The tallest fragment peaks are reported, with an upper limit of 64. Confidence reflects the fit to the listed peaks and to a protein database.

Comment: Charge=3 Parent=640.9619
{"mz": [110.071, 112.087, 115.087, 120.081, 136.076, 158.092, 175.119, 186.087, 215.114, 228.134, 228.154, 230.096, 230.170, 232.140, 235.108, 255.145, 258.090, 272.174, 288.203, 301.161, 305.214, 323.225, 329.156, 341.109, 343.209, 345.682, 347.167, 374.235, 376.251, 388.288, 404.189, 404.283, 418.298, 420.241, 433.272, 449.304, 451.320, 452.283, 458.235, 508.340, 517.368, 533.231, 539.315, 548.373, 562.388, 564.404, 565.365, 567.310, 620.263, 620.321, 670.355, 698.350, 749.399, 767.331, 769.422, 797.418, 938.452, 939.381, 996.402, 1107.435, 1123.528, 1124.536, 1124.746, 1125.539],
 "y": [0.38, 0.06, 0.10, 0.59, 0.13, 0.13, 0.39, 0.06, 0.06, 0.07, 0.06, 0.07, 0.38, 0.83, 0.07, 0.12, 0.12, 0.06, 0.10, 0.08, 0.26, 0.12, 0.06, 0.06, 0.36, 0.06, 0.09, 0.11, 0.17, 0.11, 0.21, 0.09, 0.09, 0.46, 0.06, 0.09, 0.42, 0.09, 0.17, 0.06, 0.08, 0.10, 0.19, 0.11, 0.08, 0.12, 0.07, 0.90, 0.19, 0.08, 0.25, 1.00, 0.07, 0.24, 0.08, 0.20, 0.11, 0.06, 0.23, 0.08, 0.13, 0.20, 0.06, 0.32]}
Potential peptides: {"(tmtpro)-DFMVQGGDFSEGN(deam)GR": "99%"}
Molecular formula: C75[13C]7H122N20[15N]2O29S
Monoisotopic mass: 1919.8644 Da
Bond coverage: 13 of 14
From protein: Peptidyl-prolyl cis-trans isomerase G (PPIG, Q13427)
Protein positions: 71-85
Neutral mass: 1919.864 Da
Order not shown by the fragments: G7-D8
Peaks accounted for: [(175.119, "y1"), (232.140, "y2"), (347.167, "y3"), (404.189, "y4"), (533.231, "y5"), (620.263, "y6"), (767.331, "y7"), (939.381, "y9"), (996.402, "y10"), (420.241, "b1"), (567.310, "b2"), (698.350, "b3"), (797.418, "b4"), (158.092, "y1-NH3"), (215.114, "y2-NH3"), (329.156, "y3-H2O"), (1107.435, "y11-NH3"), (539.315, "a2"), (670.355, "a3"), (769.422, "a4"), (186.087, "int. QG"), (228.134, "int. VQ"), (235.108, "int. FS"), (112.087, "immonium R-NH3"), (120.081, "immonium F"), (305.214, "whole tag")]

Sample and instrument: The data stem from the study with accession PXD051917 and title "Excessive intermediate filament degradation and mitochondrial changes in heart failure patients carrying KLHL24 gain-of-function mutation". Taxon: Homo sapiens. Digestion was done with trypsin. Setup: Orbitrap Exploris 480, HCD.